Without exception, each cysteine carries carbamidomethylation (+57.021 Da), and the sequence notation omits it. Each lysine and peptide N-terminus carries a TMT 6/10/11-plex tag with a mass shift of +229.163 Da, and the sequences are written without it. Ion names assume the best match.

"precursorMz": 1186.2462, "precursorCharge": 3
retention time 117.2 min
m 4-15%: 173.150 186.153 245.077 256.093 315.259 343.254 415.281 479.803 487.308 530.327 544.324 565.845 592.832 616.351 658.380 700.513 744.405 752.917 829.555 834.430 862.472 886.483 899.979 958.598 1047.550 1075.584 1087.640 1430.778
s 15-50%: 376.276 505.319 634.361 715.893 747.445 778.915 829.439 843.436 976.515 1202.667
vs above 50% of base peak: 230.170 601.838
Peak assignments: y1 = 376.276, y2 = 505.319, y3 = 634.361, y4 = 747.445, y5 = 862.472, y6 = 976.515, y7 = 1075.584, b1 = 343.254, b2 = 700.513, b3 = 829.555, b3^2 = 415.281, b4 = 958.598, b4^2 = 479.803, b5 = 1087.640, b5^2 = 544.324, b6 = 1202.667, b6^2 = 601.838, b7^2 = 658.380, y2-18 = 487.308, y3-18 = 616.351, b6-18^2 = 592.832, a1 = 315.259, ED internal = 245.077, tag ion = 230.170
Putative peptide: IKEEEDINGS[Phospho]EIVEDENVNDIEEK
Probability: 99%
Alternatives: nothing close
Calculated monoisotopic mass: 3555.7325 Da; Precursor mass error: -4.4 ppm; Intensity explained: 70%; Bonds covered: 14 of 23; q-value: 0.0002; Protein's organism: Plasmodium falciparum; Observed mass: 3555.717 Da

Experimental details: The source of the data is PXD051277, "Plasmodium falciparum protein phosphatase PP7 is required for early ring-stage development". Material from Plasmodium falciparum 3D7 was analysed. Experimental condition: strain: 3D7 DiCre PP7-HA:loxP; material: schizonts (saponin-lysed parasite pellet); medium: RPMI 1640 with Albumax II in human erythrocytes; extract: SMOAC phosphopeptide enrichment, basic reversed-phase fractionation; tmt channels: vehicle (DMSO) vs rapamycin-induced PP7 disruption, 5 each; fraction: fraction 4. The protease here was trypsin. The measurements used Orbitrap Eclipse as the mass spectrometer and HCD for fragmentation.